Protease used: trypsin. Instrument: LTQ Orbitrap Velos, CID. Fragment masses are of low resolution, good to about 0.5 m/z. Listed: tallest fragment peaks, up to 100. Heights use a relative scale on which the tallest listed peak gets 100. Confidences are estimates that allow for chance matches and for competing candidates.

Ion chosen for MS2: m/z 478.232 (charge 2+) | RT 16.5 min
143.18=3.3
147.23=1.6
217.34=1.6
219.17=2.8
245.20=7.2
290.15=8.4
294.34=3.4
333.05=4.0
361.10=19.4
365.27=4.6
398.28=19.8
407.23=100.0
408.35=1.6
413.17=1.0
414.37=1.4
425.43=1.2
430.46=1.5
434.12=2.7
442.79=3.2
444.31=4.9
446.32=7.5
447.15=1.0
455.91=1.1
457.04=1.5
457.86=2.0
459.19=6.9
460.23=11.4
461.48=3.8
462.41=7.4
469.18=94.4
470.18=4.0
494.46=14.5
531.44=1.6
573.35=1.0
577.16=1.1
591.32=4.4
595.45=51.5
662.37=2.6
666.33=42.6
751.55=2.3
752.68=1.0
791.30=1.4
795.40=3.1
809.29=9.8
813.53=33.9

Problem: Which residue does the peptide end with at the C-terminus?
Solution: Lysine, i.e. K.

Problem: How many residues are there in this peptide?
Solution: Length: 9 residues.

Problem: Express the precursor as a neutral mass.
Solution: 954.449 Da, obtained as 2 × (m/z − 1.00728).

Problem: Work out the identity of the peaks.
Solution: 294.34 y2, 365.27 y3, 494.46 y4, 595.45 y5, 666.33 y6, 813.53 y7, 407.23 y7^2, 442.79 y8^2, 143.18 b2, 290.15 b3, 361.10 b4, 462.41 b5, 591.32 b6, 662.37 b7, 809.29 b8, 795.40 y7-H2O, 398.28 y7-H2O^2, 444.31 b5-H2O, 469.18 precursor-H2O^2

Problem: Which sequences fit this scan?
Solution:
1) AAFATEAM(+15.99)K [99%]

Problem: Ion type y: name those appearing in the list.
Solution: y2, y3, y4, y5, y6, y7 and y8.

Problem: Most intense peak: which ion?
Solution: m/z 407.23: y7^2, the last 7 residues (FATEAMK), charge 2+.

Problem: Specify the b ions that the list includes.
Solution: b2, b3, b4, b5, b6, b7 and b8.